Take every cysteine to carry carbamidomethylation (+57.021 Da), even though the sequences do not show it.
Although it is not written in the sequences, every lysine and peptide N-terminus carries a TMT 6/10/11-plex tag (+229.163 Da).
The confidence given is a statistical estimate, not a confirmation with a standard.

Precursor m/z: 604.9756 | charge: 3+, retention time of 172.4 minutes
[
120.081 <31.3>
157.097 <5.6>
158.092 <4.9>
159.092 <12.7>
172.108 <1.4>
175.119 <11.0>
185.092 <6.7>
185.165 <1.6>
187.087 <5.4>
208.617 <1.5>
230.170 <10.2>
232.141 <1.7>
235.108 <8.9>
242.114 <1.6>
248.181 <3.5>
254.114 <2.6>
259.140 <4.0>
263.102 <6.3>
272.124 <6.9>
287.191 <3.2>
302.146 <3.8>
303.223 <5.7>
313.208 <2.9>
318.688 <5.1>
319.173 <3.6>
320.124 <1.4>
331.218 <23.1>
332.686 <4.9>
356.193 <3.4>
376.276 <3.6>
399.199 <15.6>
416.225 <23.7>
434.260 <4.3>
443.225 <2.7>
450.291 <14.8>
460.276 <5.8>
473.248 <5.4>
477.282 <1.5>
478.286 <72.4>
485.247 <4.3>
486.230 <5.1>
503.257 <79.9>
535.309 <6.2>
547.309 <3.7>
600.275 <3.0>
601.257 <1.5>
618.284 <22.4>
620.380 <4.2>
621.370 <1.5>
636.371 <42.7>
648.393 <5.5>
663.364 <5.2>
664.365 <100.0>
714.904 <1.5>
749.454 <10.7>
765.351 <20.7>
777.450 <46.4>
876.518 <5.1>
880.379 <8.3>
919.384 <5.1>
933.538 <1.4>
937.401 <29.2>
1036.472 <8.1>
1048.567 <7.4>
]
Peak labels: 175.119 = y1 +R, 232.141 = y2 +G, 319.173 = y3 +S, 416.225 = y4 +P, 208.617 = y4 2+, 503.257 = y5 +S, 618.284 = y6 +D, 765.351 = y7 +F, 880.379 = y8 +D, 937.401 = y9 +G, 1036.472 = y10 +V, 331.218 = b1 +T, 478.286 = b2 +F, 664.365 = b3 +W, 777.450 = b4 +I, 876.518 = b5 +V, 933.538 = b6 +G, 1048.567 = b7 +D, 158.092 = y1-NH3, 302.146 = y3-NH3, 399.199 = y4-NH3, 485.247 = y5-H2O, 486.230 = y5-NH3, 600.275 = y6-H2O, 601.257 = y6-NH3, 919.384 = y9-H2O, 460.276 = b2-H2O, 303.223 = a1, 450.291 = a2, 636.371 = a3, 749.454 = a4, 157.097 = VG internal, 185.092 = SP internal, 235.108 = DF-CO internal, 242.114 = PSG internal, 263.102 = DF internal, 272.124 = VGD internal, 320.124 = GDF internal, 120.081 = Imm-F, 159.092 = Imm-W, 230.170 = whole tag
Ranked matches:
1) TFWIVGDFDSPSGR: almost certain, 99%
Modifications: only the fixed ones
Formula: C81[13C]4H122N19[15N]O24
Precursor mass error: +0.2 ppm
Bonds covered: 13 of 13
From protein: UDP-glucose:glycoprotein glucosyltransferase 1 (UGGT1, Q9NYU2)
Location: 762-775
Species: Homo sapiens
Residues whose order the peaks leave open: none

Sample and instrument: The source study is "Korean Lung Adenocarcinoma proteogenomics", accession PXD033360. The sample was obtained from Homo sapiens. The sample: material: lung tissue; clinical group: never-smoker lung adenocarcinoma without EGFR or ALK alteration; extract: tryptic peptides, high-pH reversed-phase fraction, global proteome; fraction: 17. The protease here was trypsin. Measured on Q Exactive (HCD).